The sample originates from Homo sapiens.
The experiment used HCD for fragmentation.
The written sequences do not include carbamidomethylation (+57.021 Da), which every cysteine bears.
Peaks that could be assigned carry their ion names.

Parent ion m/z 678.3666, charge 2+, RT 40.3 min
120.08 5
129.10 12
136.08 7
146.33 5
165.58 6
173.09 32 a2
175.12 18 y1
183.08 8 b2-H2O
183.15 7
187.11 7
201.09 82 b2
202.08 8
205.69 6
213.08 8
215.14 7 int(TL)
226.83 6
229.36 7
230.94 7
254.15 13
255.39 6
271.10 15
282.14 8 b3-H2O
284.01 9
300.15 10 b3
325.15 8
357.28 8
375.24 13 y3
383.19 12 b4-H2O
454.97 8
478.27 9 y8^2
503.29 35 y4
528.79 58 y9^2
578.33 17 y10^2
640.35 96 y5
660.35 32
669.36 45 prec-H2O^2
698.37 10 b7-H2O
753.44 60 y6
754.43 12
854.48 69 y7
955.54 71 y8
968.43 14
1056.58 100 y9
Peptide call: EAVTTTLHQVTR
Est. probability: 0.99
PTMs: none
Calculated monoisotopic mass: 1354.7205 Da
Error: -1.3 ppm
Intensity explained: 78%
Species: Homo sapiens
Precursor neutral mass: 1354.719 Da
Order not fixed by the main ion series: E1-A2, V10-T11